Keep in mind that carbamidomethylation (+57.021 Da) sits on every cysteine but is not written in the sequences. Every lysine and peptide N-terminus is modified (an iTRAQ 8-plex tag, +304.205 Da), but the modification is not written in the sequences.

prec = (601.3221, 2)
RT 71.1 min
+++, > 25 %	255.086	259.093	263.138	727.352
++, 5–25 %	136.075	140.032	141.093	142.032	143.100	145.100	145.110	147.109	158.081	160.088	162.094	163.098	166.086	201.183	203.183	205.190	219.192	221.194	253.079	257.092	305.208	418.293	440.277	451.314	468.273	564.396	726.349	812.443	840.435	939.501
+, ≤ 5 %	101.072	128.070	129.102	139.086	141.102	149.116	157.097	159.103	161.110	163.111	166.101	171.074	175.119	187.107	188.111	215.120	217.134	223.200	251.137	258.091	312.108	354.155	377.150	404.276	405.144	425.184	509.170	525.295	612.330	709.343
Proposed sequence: YGSDIVPF
Confidence: very high
PTMs: only the fixed ones
Formula: C50[13C]7H84N11[15N]O16
Calculated mass: 1200.6333 Da
Explained intensity: 40%
Bonds covered: 7 of 7
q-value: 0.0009
Organism: Homo sapiens
Observed mass: 1200.630 Da
Order taken from the database: none
Fragment annotation: y1 = 166.086; y2 = 263.138; b1 = 468.273; b2 = 525.295; b3 = 612.330; b4 = 727.352; b5 = 840.435; b6 = 939.501; b4-H2O = 709.343; a1 = 440.277; a5 = 812.443; Y immonium = 136.075

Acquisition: The sample was taken from Homo sapiens. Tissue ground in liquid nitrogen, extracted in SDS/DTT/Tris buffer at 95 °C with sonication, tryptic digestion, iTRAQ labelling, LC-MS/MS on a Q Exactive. The sample: material: uterosacral ligament connective tissue. Cleavage enzyme: trypsin. MS/MS acquired on Q Exactive.